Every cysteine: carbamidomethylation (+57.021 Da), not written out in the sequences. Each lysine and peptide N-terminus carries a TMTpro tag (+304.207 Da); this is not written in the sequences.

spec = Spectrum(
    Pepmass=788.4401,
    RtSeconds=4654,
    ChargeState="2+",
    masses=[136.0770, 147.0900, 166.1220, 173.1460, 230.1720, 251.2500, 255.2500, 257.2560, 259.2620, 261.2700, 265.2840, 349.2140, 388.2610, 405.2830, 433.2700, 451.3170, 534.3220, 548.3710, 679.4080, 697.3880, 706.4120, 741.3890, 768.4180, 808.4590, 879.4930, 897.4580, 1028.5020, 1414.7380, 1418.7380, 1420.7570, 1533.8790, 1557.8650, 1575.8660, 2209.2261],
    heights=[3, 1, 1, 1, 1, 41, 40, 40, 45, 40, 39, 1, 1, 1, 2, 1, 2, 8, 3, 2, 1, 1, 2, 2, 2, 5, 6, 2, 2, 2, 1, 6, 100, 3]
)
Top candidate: QTYAEMPK
How sure: probable, 90%
Theoretical neutral mass: 1574.8624 Da
Error: +2.1 ppm
Intensity explained: 34%
Bonds covered: 7 of 7
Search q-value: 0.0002
From protein: Inosine triphosphate pyrophosphatase (Itpa, A0A9J7G5M3)
Neutral mass: 1574.866 Da
Peak annotations:
136.0770  immonium Y
405.2830  a1
433.2700  b1
451.3170  y1
534.3220  b2
548.3710  y2
679.4080  y3
697.3880  b3
768.4180  b4
808.4590  y4
879.4930  y5
897.4580  b5
1028.5020  b6
1575.8660  prec

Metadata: Organism(s): Cricetulus griseus. Sample details: run type: fraction series; strain: CHO-K1 GS; material: cells; extract: tryptic peptides, high pH reversed-phase fraction; fraction: fraction 2. The digest was prepared with trypsin. Which instrument? timsTOF Pro.